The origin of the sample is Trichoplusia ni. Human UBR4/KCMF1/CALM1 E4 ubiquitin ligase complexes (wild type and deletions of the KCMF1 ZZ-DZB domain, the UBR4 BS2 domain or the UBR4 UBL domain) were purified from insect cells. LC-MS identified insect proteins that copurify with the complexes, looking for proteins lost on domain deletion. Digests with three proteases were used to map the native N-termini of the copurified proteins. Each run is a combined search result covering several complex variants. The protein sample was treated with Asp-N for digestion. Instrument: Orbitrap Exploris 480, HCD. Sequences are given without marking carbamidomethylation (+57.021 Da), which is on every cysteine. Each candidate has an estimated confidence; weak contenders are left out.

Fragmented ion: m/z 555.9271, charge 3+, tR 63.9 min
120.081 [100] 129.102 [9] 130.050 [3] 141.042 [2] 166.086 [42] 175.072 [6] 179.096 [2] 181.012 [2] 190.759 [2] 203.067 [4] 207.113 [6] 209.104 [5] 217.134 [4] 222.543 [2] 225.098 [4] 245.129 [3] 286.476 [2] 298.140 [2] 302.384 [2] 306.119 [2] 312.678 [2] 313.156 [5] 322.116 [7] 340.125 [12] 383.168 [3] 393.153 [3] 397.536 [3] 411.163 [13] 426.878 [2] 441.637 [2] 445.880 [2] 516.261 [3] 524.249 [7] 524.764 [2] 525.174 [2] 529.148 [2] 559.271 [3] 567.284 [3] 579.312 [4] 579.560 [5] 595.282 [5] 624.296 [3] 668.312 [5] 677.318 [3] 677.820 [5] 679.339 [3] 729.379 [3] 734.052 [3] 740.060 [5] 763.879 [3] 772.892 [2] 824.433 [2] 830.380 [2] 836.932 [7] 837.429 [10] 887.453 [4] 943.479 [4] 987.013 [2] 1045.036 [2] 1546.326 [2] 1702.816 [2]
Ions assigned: y1+ +F 166.086, y2+ +F 313.156, b2+ +DS 203.067, b3+ +H 340.125, b4+ +A 411.163, b5+ +L 524.249, b6+ +A 595.282, b8+ +TK 824.433, b10++ +HS 524.764, b13++ +SMS 677.318, b3-H2O+ 322.116, b4-H2O+ 393.153, b9-H2O+ 943.479, b11-H2O++ 559.271, b13-H2O++ 668.312, a2+ 175.072, a4+ 383.168, int HA 209.104, int SH 225.098, Imm-F 120.081, b13++ isotope 677.820
Plausible peptides:
1) DSHALATKHSSMSFF, probability 99%
Modifications: none; Formula: C73H108N20O23S; Calculated mass: 1664.7617 Da; Precursor error: -1.3 ppm; Cleavages seen: 9 of 14; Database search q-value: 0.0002; Species: Trichoplusia ni; Stretches of unproven order: D1-S2, T7-K8, H9-S10, S11-S13